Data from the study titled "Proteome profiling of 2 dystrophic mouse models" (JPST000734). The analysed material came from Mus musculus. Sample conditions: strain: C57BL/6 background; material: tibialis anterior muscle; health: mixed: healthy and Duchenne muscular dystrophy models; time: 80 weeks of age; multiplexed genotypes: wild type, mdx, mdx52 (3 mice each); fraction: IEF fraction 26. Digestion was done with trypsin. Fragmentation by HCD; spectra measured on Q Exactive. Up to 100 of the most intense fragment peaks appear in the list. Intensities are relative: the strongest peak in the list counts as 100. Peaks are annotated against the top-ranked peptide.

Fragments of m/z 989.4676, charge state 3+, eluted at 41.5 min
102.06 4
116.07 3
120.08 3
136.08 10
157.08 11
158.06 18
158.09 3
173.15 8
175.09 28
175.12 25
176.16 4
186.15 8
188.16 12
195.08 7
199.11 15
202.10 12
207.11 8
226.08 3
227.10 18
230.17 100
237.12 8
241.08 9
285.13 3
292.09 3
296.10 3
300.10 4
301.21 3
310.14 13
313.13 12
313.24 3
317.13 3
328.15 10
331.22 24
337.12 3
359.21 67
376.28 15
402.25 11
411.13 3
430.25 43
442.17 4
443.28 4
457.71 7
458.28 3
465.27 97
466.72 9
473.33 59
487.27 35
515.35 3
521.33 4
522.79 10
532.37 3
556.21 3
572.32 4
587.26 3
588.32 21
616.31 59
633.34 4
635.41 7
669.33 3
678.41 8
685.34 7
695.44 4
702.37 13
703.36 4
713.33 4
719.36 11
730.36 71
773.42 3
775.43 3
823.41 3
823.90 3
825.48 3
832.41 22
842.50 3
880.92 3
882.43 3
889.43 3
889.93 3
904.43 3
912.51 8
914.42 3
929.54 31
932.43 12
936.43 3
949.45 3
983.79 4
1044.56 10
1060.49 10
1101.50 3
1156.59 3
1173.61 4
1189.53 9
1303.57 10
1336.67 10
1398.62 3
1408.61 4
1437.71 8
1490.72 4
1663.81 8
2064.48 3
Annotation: [(175.12, "y1"), (532.37, "y2"), (695.44, "y3"), (842.50, "y4"), (929.54, "y5"), (465.27, "y5++"), (1044.56, "y6"), (522.79, "y6++"), (1173.61, "y7"), (1336.67, "y8"), (1437.71, "y9"), (719.36, "y9++"), (1663.81, "y11"), (832.41, "y11++"), (889.43, "y12++"), (359.21, "b1"), (430.25, "b2"), (487.27, "b3"), (616.31, "b4"), (730.36, "b5"), (932.43, "b6"), (1060.49, "b7"), (1189.53, "b8"), (1303.57, "b9"), (158.09, "y1-NH3"), (515.35, "y2-NH3"), (678.41, "y3-NH3"), (825.48, "y4-NH3"), (912.51, "y5-NH3"), (1156.59, "y7-NH3"), (823.41, "y11-H2O++"), (823.90, "y11-NH3++"), (880.92, "y12-NH3++"), (713.33, "b5-NH3"), (914.42, "b6-H2O"), (331.22, "a1"), (402.25, "a2"), (588.32, "a4"), (702.37, "a5"), (904.43, "a6"), (983.79, "p-NH3+++"), (199.11, "int. PE-CO"), (227.10, "int. PE"), (310.14, "int. PET-H2O"), (317.13, "int. NW[Oxidation]"), (328.15, "int. PET"), (521.33, "int. YK[TMT6plex]"), (102.06, "immonium E"), (120.08, "immonium F"), (136.08, "immonium Y"), (230.17, "cleaved tag")]
Peptide call: [TMT6plex]-EAGENW[Oxidation]QENPETYEDSFYK[TMT6plex]R
Assignment confidence: 0.90
Alternatives: -
Modifications: a TMT 6/10/11-plex tag on the N-terminus, oxidation on W6 and a TMT 6/10/11-plex tag on K19
Chemical formula: C125[13C]8H190N30[15N]2O45
Precursor mass error: +1.3 ppm
Share of listed intensity explained: 71%
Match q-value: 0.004
From protein: Voltage-dependent calcium channel subunit alpha-2/delta-1 (Cacna2d1, O08532)
Location: 747-766
Organism: Mus musculus
Order not fixed by the main ion series: P10-E11